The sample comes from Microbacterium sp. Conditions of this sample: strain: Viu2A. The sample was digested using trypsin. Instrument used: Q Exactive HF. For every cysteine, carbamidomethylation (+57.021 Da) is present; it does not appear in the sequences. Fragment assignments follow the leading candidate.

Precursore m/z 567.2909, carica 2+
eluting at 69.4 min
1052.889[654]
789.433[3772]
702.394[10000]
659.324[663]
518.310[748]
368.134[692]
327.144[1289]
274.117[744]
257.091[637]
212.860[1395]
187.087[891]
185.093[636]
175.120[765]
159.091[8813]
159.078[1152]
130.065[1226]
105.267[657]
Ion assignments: y1 (175.120) | y4 (518.310) | y6 (702.394) | y7 (789.433) | b2 (159.078) | b3-H2O (327.144) | internal SP (185.093) | immonium W (159.091)
Proposed sequence: GTWSPSPVFR
Confidence: 0.99
Alternatives: none found
Formula: C53H76N14O14; Monoisotopic mass: 1132.5665 Da; Error: +0.6 ppm; Intensity explained: 78%; Observed mass: 1132.567 Da; Residues whose order the peaks leave open: G1-T2, P5-S6, P7-F9